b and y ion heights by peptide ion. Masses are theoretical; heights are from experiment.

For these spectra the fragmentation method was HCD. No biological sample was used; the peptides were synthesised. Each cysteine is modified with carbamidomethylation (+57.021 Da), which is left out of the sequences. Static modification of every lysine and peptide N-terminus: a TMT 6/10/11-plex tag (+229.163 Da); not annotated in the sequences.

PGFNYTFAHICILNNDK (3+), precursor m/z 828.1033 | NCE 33
1355.730 : 2% (y9)
1264.631 : 7% (b9)
1218.671 : 18% (y8)
1127.572 : 76% (b8)
1105.587 : 64% (y7)
1056.535 : 21% (b7)
1054.017 : 3% (b16 2+)
945.557 : 24% (y6)
939.482 : 3% (b14 2+)
909.467 : 20% (b6)
882.461 : 8% (b13 2+)
832.473 : 66% (y5)
825.919 : 17% (b12 2+)
808.419 : 12% (b5)
769.377 : 51% (b11 2+)
719.389 : 69% (y4)
713.887 : 2% (y10 2+)
689.361 : 33% (b10 2+)
678.369 : 16% (y9 2+)
645.356 : 10% (b4)
632.819 : 100% (b9 2+)
605.346 : 32% (y3)
531.313 : 7% (b3)
491.303 : 18% (y2)
384.244 : 4% (b2)
376.276 : 70% (y1)

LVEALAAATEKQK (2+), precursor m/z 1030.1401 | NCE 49
1162.720 : 1% (y6)
1091.682 : 2% (y5)
990.635 : 2% (y4)
968.598 : 1% (b8)
897.561 : 5% (b7)
861.592 : 5% (y3)
826.524 : 10% (b6)
755.486 : 18% (b5)
642.402 : 40% (b4)
571.365 : 69% (b3)
504.334 : 12% (y2)
442.323 : 42% (b2)
376.276 : 18% (y1)
343.254 : 100% (b1)

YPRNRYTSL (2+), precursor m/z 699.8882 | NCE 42
1006.543 : 12% (y8)
760.430 : 12% (b4)
753.389 : 17% (y6)
646.387 : 9% (b3)
639.346 : 11% (y5)
634.341 : 30% (b8 2+)
590.825 : 8% (b7 2+)
540.301 : 3% (b6 2+)
503.775 : 24% (y8 2+)
458.769 : 21% (b5 2+)
393.234 : 100% (b1)
380.719 : 6% (b4 2+)
320.182 : 4% (y3)
219.134 : 22% (y2)
132.102 : 9% (y1)

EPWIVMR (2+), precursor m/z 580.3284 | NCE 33
985.538 : 13% (b6)
854.497 : 35% (b5)
801.444 : 87% (y6)
755.429 : 49% (b4)
704.391 : 3% (y5)
642.345 : 32% (b3)
518.312 : 5% (y4)
456.266 : 4% (b2)
405.228 : 5% (y3)
401.226 : 5% (y6 2+)
359.213 : 100% (b1)
306.159 : 5% (y2)
175.119 : 71% (y1)

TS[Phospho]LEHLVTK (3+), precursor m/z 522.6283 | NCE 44
877.402 : 2% (b5)
826.535 : 1% (y5)
740.343 : 19% (b4)
689.476 : 21% (y4)
611.300 : 2% (b3)
576.392 : 78% (y3)
498.216 : 6% (b2)
477.323 : 100% (y2)
439.205 : 10% (b5 2+)
413.771 : 2% (y5 2+)
376.276 : 54% (y1)
331.218 : 11% (b1)

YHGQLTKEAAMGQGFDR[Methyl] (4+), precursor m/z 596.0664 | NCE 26
1095.489 : 7% (y10)
895.409 : 15% (y8)
844.963 : 11% (b11 2+)
833.943 : 20% (y13 2+)
824.372 : 23% (y7)
779.443 : 28% (b10 2+)
777.401 : 25% (y12 2+)
726.877 : 11% (y11 2+)
708.406 : 6% (b8 2+)
693.331 : 44% (y6)
636.310 : 11% (y5)
625.338 : 19% (b13 3+)
582.652 : 21% (b12 3+)
563.645 : 25% (b11 3+)
530.292 : 12% (b2)
519.964 : 100% (b10 3+)
508.251 : 29% (y4)
496.285 : 59% (b9 3+)
472.606 : 29% (b8 3+)
451.230 : 7% (y3)
429.592 : 21% (b7 3+)
414.732 : 15% (b5 2+)
412.690 : 8% (y7 2+)
358.190 : 33% (b4 2+)
265.650 : 6% (b2 2+)
189.135 : 9% (y1)

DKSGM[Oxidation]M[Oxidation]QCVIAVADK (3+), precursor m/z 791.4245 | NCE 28
1232.687 : 4% (y9)
1104.628 : 10% (y8)
1014.538 : 6% (y14 2+)
998.999 : 10% (b14 2+)
944.598 : 18% (y7)
941.485 : 7% (b13 2+)
905.967 : 24% (b12 2+)
856.433 : 60% (b11 2+)
845.529 : 70% (y6)
820.914 : 63% (b10 2+)
764.372 : 100% (b9 2+)
763.883 : 10% (y11 2+)
732.445 : 83% (y5)
714.838 : 51% (b8 2+)
702.455 : 2% (b2)
661.408 : 67% (y4)
634.823 : 17% (b7 2+)
562.340 : 89% (y3)
497.276 : 4% (b5 2+)
491.303 : 37% (y2)
376.276 : 73% (y1)
351.731 : 5% (b2 2+)
345.197 : 18% (b1)